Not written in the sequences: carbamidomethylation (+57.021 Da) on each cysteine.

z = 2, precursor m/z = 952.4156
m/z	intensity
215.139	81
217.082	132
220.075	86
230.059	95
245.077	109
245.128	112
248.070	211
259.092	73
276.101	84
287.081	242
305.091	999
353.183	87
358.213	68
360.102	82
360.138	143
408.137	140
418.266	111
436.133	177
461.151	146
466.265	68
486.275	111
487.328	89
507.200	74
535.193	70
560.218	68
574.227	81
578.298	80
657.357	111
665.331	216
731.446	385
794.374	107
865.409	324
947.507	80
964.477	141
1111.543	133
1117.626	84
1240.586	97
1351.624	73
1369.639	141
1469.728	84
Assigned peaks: 305.09 [b3]; 865.41 [y8]; 287.08 [b3-18]; 665.33 [y6]; 248.07 [b2]; 436.13 [b4]; 964.48 [y9]; 1369.64 [y12]; 408.14 [a4]; 1111.54 [y10]; 217.08 [int(ES)]; 418.27 [y4]; 794.37 [y7]; 1240.59 [y11]; 230.06 [b2-18]; 220.08 [a2]; 276.10 [int(SGM)]; 578.30 [y5]; 1351.62 [y12-18]; 259.09 [int(EE)]
Peptide: CSGMVEEFVAESCSAIK 0.99
Formula: C78H126N20O29S3 | Mass error: +0.2 ppm | Intensity explained: 63% | Backbone bonds with an ion: 12 of 16 | Observed mass: 1902.817 Da | Residues the ladder does not order: C1-S2, S14-K17

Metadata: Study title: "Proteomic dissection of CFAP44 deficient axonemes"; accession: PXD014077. Species of origin: Leishmania mexicana MHOM/GT/2001/U1103. Promastigotes extracted with 1% octylglucoside, then 1M NaCl; flagellar skeletons purified by sucrose gradient centrifugation; FASP tryptic digestion; LC-MS/MS on Q Exactive; label-free quantitation (SINQ). The sample: strain: MHOM/GT/2001/U1103 Cas9 T7; material: flagellar skeletons (axonemes) of promastigotes; genotype: parental (Cas9 T7); extract: detergent- and salt-insoluble flagellar skeleton fraction. The protein sample was treated with trypsin for digestion. Instrument: Q Exactive, HCD.